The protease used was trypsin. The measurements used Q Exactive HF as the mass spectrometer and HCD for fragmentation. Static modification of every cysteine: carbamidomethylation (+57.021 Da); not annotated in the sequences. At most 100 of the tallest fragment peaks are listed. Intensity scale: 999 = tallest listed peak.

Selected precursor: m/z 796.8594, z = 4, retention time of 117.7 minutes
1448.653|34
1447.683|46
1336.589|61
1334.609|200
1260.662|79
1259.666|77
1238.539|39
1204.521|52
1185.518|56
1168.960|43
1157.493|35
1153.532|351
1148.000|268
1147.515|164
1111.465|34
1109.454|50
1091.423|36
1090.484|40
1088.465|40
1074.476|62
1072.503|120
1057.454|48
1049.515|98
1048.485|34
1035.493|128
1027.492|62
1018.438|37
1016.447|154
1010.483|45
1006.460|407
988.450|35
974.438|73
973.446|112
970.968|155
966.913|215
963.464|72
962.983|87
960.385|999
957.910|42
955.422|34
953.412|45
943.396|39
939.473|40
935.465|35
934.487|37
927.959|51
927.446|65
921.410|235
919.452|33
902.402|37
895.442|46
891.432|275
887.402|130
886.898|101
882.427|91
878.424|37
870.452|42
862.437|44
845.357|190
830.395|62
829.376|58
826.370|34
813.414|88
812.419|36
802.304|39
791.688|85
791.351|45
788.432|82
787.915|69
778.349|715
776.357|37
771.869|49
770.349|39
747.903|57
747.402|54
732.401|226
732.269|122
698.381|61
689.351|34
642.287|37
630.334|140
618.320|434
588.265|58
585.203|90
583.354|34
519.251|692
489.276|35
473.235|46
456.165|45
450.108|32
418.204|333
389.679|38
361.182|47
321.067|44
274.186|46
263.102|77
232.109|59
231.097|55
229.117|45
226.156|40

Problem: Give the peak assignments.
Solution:
226.16	int(PK)
229.12	int(LD)
263.10	int(FD)
361.18	y3
389.68	y7++
418.20	y4
456.17	b4
473.24	int(FLDP)
519.25	y5
585.20	b5
588.27	int(PFLDD)
618.32	y6
698.38	int(PKPFLD)
732.27	b6
771.87	b13++
778.35	y7
829.38	b14++
845.36	b7
886.90	b15++
887.40	b15++ isotope
891.43	y8
943.40	y16-NH3++
957.91	b16-H2O++
960.39	b8
966.91	b16++
988.45	y9-H2O
1006.46	y9
1016.45	b17++
1153.53	y10

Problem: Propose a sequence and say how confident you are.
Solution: SACHEFLDPKPFLDDCVFDLCVTGGER
Conf.: confident